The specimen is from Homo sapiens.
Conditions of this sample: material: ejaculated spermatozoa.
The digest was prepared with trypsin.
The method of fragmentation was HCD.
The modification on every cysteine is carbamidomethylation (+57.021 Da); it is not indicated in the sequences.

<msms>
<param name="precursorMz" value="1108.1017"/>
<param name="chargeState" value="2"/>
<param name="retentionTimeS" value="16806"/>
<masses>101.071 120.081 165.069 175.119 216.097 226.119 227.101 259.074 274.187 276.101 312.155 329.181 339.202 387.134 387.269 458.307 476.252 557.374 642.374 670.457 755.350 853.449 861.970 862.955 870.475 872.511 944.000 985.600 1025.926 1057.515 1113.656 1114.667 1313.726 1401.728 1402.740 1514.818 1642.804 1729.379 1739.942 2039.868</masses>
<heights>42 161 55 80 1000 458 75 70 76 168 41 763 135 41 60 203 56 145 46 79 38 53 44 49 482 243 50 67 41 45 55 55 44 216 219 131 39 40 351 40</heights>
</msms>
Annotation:
b2 216.097
b3 329.181
y15²⁺ 870.475
int. PQ 226.119
y15 1739.942
y8 872.511
y12+i 1402.740
y12 1401.728
y4 458.307
imm(F) 120.081
y5 557.374
int. PQL 339.202
y13 1514.818
y1 175.119
y6 670.457
y2 274.187
y9 985.600
y3 387.269
b4 476.252
y10+i 1114.667
y10 1113.656
y16²⁺ 944.000
y15-NH3²⁺ 861.970
imm(Q) 101.071
b3-NH3 312.155
int. PQLCQQ 755.350
Sequence: SQLFPQLCQQLSDLVALVR
Estimated probability: 99%
Alternatives: none close
Elemental formula: C98H163N27O29S | Calculated mass: 2214.1831 Da | Error: +2.6 ppm | Species: Homo sapiens